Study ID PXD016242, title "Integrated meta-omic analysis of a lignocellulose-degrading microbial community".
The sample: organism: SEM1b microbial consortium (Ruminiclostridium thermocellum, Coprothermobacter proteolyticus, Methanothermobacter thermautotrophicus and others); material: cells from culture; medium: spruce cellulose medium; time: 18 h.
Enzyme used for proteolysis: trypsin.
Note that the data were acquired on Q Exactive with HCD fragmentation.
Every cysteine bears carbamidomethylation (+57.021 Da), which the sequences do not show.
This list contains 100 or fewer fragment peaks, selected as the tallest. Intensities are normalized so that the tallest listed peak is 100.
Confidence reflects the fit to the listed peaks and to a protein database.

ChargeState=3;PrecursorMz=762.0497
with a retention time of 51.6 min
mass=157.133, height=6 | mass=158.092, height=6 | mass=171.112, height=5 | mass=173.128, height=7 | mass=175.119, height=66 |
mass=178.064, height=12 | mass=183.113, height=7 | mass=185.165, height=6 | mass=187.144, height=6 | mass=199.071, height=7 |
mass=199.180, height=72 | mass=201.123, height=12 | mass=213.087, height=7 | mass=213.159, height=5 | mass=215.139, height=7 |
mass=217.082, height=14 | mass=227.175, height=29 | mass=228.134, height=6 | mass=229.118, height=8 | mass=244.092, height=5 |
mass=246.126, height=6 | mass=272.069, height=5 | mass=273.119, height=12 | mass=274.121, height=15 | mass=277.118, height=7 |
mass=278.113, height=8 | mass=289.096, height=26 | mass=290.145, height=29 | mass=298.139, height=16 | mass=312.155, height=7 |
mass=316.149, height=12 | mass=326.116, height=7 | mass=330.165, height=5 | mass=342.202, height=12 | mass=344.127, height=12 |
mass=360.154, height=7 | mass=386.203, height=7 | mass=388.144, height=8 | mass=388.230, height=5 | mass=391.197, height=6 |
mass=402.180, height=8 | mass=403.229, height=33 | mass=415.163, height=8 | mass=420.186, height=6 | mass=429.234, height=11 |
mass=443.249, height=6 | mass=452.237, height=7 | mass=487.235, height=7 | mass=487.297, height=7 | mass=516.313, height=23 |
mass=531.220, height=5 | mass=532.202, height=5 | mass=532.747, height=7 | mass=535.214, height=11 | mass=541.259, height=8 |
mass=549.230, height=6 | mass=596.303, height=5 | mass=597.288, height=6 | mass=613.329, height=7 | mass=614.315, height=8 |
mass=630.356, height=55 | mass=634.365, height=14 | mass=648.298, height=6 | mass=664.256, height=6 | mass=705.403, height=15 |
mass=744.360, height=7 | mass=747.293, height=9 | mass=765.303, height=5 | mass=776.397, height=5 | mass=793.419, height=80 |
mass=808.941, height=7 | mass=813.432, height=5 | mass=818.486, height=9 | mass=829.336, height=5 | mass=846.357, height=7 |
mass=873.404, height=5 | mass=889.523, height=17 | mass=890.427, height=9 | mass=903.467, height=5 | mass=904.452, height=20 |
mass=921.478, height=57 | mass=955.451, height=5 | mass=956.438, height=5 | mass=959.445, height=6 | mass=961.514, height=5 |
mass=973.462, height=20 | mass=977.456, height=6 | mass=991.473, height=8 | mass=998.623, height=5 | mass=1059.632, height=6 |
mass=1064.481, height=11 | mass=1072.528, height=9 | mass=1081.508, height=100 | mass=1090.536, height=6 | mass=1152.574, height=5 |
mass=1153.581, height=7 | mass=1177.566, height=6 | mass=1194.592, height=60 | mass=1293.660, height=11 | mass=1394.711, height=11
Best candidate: LIDTGNFETVLCQYNLLDR - firm
Calculated mass: 2283.1205 Da
Cleavages seen: 15 of 18
Protein match: Aldo/keto reductase (Cthe_0236, A3DBZ6)
Residues the ladder does not order: G5-N6, F7-E8
Peak identities: 158.092 = y1-NH3 | 173.128 = int. TV-CO | 175.119 = y1 | 183.113 = int. TV-H2O | 185.165 = int. VL-CO | 199.071 = int. DT-H2O | 199.180 = a2 | 201.123 = int. TV | 213.159 = int. VL | 217.082 = int. DT | 227.175 = b2 | 228.134 = int. NL | 229.118 = int. ID | 246.126 = int. LC-CO | 273.119 = y2-NH3 | 274.121 = int. LC | 277.118 = int. FE | 278.113 = int. YN | 289.096 = int. CQ | 290.145 = y2 | 312.155 = int. IDT-H2O | 330.165 = int. IDT | 342.202 = b3 | 386.203 = y3-NH3 | 388.144 = int. DTGN | 391.197 = int. YNL | 402.180 = int. LCQ | 403.229 = y3 | 420.186 = int. TGNF | 443.249 = b4 | 452.237 = y7-H2O++ | 516.313 = y4 | 532.747 = y8-NH3++ | 541.259 = y8++ | 596.303 = b6-H2O | 597.288 = b6-NH3 | 613.329 = y5-NH3 | 614.315 = b6 | 630.356 = y5 | 744.360 = b7-NH3 | 776.397 = y6-NH3 | 793.419 = y6 | 873.404 = b8-NH3 | 890.427 = b8 | 903.467 = y7-H2O | 904.452 = y7-NH3 | 921.478 = y7 | 973.462 = b9-H2O | 991.473 = b9 | 1064.481 = y8-NH3 | 1072.528 = b10-H2O | 1081.508 = y8 | 1090.536 = b10 | 1177.566 = y9-NH3 | 1194.592 = y9 | 1293.660 = y10 | 1394.711 = y11